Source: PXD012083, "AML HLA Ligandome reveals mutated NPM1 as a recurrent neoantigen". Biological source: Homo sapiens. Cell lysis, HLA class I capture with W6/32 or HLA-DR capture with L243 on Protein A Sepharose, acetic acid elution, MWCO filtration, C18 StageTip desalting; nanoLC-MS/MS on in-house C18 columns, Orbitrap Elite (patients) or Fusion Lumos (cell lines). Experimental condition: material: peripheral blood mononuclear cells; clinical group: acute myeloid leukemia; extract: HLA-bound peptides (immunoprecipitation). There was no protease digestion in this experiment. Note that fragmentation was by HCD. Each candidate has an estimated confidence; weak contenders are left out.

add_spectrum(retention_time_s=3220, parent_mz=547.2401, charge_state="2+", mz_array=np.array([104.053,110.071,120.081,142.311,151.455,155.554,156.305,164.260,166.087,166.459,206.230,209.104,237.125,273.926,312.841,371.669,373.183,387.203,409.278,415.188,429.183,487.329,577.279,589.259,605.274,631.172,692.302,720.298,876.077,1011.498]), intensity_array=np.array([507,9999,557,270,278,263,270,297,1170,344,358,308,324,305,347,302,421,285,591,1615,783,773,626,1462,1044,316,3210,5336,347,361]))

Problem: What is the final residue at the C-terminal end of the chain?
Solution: F (phenylalanine).

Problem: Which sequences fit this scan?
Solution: DTRESMHAF (prob. 0.98)

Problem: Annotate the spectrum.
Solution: 104.053: imm(M), 110.071: imm(H), 120.081: imm(F), 166.087: y1, 209.104: int(HA), 237.125: y2, 373.183: b3, 429.183: b7^2+, 589.259: b5, 692.302: a6, 720.298: b6

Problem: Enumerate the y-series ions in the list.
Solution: y1 and y2.

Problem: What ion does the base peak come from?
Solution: The peak at m/z 110.071 comes from imm(H), that is, the immonium ion of histidine.